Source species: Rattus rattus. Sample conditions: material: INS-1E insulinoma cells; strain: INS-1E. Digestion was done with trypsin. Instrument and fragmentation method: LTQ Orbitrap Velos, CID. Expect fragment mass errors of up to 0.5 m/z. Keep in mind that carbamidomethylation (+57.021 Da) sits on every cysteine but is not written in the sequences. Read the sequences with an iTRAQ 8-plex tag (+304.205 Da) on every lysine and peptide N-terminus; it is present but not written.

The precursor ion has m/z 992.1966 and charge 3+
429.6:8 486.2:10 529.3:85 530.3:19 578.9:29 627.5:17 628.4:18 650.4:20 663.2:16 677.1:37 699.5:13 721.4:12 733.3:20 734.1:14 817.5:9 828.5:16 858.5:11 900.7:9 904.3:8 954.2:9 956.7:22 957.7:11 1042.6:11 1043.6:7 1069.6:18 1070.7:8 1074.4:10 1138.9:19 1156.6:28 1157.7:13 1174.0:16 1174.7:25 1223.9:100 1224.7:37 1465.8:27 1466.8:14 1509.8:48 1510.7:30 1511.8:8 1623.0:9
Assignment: ETDAHLANPVLPDEVLQEAVPGSIR (confidence 99%)
Mods: only the fixed ones
Molecular formula: C123[13C]7H212N35[15N]O43
Precursor error: -1.2 ppm
Share of listed intensity explained: 85%
Backbone bonds with an ion: 16 of 24
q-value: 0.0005
Neutral mass: 2973.568 Da
Order taken from the database: E1-D3, P12-E14, P21-R25
Fragment matches: b(20)²⁺ = 1223.9, y(5) = 529.3, y(14) = 1509.8, b(10)²⁺ = 677.1, y(14) 13C = 1510.7, b(8)²⁺ = 578.9, b(8) = 1156.6, b(11) = 1465.8, y(9) = 956.7, b(3) = 650.4, b(11)²⁺ = 733.3, b(18)²⁺ = 1138.9, y(5) 13C = 530.3, y(10) = 1069.6, y(6) = 628.4, b(9)²⁺ = 627.5, b(19)²⁺ = 1174.0, y(8) = 828.5, b(11) 13C = 1466.8, b(8) 13C = 1157.7, y(7) = 699.5, b(4) = 721.4, b(5) = 858.5, b(7) = 1042.6, y(9) 13C = 957.7, b(6)²⁺ = 486.2, b(17)²⁺ = 1074.4, y(15) = 1623.0, b(14)²⁺ = 904.3, b(5)²⁺ = 429.6, y(10) 13C = 1070.7, b(7) 13C = 1043.6